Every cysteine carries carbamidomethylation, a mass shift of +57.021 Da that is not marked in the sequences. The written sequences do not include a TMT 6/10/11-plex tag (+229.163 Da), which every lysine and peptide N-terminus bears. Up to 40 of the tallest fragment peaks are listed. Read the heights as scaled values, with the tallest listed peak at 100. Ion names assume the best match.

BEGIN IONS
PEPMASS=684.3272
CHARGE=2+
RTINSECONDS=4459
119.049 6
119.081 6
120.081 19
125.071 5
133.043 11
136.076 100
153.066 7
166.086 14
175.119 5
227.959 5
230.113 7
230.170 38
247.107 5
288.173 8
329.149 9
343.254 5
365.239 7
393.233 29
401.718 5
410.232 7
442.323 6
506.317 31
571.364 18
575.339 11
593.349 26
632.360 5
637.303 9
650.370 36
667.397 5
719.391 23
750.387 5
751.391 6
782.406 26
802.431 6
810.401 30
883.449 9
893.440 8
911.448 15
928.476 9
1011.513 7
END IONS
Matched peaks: 166.09 y1, 329.15 y2, 393.23 b1, 506.32 b2, 593.35 b3, 650.37 b4, 810.40 b5, 911.45 b6, 575.34 b3-H2O, 632.36 b4-H2O, 893.44 b6-H2O, 365.24 a1, 782.41 a5, 883.45 a6, 230.11 int(TQ), 120.08 immonium F, 133.04 immonium C(cam), 136.08 immonium Y, 230.17 cleaved tag
First choice: YLSGCTQYF - 99%
Modified residues: only the fixed ones; Formula: C60[13C]4H91N12[15N]O18S; Intensity explained: 73%; Bonds covered: 8 of 8; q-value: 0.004; Peptide ends: one end was not made by the enzyme; Residues whose order the peaks leave open: none

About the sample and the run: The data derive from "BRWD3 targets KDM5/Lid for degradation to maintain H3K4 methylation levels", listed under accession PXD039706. Biological source: Drosophila melanogaster. Experimental condition: material: embryos; time: 18-24 h after egg laying; extract: anti-HA immunoprecipitation; mixed conditions: BRWD3-HA IP and Oregon-R control IP, 3 replicates each. Proteins were proteolysed with trypsin. Acquired on Orbitrap Fusion with HCD.